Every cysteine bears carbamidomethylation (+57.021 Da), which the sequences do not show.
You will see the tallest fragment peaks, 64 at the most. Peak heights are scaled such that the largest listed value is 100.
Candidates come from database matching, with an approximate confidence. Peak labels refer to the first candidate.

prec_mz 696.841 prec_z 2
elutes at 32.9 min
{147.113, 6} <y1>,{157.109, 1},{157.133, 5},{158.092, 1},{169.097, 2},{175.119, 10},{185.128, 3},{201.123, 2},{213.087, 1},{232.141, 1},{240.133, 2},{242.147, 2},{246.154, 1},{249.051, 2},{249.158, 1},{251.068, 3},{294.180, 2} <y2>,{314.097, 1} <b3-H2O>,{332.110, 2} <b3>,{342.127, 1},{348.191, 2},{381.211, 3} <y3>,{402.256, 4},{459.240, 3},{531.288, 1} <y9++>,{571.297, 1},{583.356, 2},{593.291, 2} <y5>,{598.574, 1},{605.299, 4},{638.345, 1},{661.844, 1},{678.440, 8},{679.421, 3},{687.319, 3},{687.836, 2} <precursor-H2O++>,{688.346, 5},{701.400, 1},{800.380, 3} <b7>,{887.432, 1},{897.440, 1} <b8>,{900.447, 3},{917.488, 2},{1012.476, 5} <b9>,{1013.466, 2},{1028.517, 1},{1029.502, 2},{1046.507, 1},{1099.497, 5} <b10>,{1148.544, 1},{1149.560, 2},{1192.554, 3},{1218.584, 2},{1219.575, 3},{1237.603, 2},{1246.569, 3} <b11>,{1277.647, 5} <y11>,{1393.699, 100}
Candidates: {"DSEAQRLPDSFK": 0.99}
Molecular formula: C59H93N17O22 | Calculated monoisotopic mass: 1391.6681 Da | Intensity explained: 17% | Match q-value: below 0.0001 | From protein: Stomatin (STOM, P27105) | Protein positions: 9-20 | Species: Homo sapiens

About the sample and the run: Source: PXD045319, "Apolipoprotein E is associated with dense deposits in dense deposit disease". The sample derives from Homo sapiens. Recorded for this sample: material: laser-microdissected glomeruli (FFPE kidney biopsy); clinical group: C3 glomerulonephritis. The peptides result from digestion with trypsin.